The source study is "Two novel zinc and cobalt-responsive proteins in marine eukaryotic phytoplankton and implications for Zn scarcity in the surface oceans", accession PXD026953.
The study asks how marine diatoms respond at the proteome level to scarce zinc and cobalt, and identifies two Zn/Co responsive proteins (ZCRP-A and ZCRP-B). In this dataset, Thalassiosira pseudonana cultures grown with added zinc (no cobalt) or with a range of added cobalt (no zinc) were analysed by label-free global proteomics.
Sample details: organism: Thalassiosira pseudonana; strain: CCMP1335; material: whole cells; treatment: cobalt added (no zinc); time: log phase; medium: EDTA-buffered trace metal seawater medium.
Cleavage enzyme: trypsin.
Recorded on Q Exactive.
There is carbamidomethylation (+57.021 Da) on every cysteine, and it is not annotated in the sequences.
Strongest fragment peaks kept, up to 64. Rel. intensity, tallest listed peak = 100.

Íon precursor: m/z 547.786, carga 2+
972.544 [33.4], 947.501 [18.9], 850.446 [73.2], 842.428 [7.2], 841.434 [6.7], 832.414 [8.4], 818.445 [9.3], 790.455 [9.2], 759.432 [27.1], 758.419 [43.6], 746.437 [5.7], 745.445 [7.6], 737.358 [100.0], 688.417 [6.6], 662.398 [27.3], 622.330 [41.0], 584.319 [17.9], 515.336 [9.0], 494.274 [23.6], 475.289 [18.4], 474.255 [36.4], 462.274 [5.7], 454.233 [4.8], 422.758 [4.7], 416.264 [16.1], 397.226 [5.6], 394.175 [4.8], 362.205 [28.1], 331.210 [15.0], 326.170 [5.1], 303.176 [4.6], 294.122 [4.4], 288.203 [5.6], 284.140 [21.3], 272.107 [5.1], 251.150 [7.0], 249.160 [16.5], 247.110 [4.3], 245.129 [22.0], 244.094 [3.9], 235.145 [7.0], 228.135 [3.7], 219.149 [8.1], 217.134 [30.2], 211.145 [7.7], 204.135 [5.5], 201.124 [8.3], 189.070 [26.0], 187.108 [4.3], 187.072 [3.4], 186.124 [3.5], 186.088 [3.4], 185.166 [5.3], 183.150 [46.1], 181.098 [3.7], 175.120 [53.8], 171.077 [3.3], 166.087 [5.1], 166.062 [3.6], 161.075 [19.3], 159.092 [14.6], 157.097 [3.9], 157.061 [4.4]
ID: FPIDQYGVR
Match confidence: confident
Modified residues: none; Share of listed intensity explained: 49%; Bond coverage: 7 of 8; Source protein: Thioredoxin domain-containing protein (THAPSDRAFT_14140, B8BVM3); Residues: 99-107; Precursor neutral mass: 1093.557 Da
Labelled peaks: 737.358 -> y6, 850.446 -> y7, 175.120 -> y1, 183.150 -> int(PI-CO), 622.330 -> y5, 474.255 -> y8^2, 217.134 -> a2, 494.274 -> y4, 245.129 -> b2, 947.501 -> y8, 331.210 -> y3, 211.145 -> int(PI), 326.170 -> int(PID), 454.233 -> int(PIDQ), 157.097 -> int(GV), 244.094 -> int(DQ)